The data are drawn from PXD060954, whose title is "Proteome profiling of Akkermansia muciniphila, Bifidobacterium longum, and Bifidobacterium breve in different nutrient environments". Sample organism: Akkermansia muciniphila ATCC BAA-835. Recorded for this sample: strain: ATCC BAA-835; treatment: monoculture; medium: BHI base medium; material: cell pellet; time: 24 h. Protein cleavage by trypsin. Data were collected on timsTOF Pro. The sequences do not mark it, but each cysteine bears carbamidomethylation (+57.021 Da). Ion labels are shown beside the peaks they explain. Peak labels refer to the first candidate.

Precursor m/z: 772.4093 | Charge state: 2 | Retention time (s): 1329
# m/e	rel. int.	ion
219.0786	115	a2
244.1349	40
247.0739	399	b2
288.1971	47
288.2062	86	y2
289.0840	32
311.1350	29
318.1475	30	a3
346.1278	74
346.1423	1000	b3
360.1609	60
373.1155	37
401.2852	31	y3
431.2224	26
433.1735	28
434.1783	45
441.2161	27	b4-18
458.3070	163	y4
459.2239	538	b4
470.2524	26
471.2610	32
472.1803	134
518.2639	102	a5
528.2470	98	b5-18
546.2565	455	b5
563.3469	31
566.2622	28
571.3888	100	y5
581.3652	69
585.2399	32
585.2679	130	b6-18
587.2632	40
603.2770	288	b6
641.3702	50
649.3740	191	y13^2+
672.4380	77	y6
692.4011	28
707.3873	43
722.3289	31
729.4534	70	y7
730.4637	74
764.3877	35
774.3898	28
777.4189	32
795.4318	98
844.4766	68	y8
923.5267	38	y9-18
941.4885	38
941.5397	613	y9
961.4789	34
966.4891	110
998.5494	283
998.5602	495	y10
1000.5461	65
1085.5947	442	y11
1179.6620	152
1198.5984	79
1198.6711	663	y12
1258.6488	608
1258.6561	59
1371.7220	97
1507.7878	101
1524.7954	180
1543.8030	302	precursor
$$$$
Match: DMVLSGPDGTIGLLR
Confidence: high
Other candidates: none close
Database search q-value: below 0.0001
Protein match: ABC transporter related (Amuc_1179, B2URB9)
Protein positions: 104-118
Species: Akkermansia muciniphila
Neutral mass: 1542.804 Da
Order not shown by the fragments: D1-M2, L14-R15
Likely interfering peptide: AVIPTVTEEILDGGK [z=2] - 581.37 b6; 961.48 y9; 1258.65 y12; 1371.72 y13